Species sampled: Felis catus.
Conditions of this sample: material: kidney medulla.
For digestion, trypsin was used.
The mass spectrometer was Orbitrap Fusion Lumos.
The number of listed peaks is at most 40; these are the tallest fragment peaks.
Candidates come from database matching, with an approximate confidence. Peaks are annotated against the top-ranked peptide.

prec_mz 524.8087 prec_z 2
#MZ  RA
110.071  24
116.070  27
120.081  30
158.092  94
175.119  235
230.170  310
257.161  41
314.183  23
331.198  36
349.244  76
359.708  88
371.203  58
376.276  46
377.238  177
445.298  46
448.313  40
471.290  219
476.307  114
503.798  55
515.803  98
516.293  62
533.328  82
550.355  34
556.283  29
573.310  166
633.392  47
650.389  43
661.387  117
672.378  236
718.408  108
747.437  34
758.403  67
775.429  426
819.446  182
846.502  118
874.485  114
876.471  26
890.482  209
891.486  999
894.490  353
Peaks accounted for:
120.081	F immonium
158.092	y1-17
175.119	y1
230.170	cleaved tag
257.161	y2-17
314.183	y3-17
349.244	a1
371.203	y4-17
377.238	b1
448.313	a2
476.307	b2
515.803	precursor-18(2+)
516.293	y5
533.328	b3
556.283	y6-17
573.310	y6
633.392	a4
661.387	b4
672.378	y7
718.408	b5
747.437	a6
758.403	b6-17
775.429	b6
Ranked matches: {"(+229.16)-FVGQGGVR": "99%"}
Modifications: a TMT 6/10/11-plex tag on the N-terminus | Molecular formula: C44[13C]4H78N13[15N]O12 | Calculated mass: 1047.6028 Da | Mass error: +0.0 ppm | Bonds covered: 7 of 7 | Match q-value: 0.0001 | Protein: Uromodulin (UMOD, A0ABI7Z939) | Position in protein: 207-214 | Taxon: Felis catus | Residues the ladder does not order: none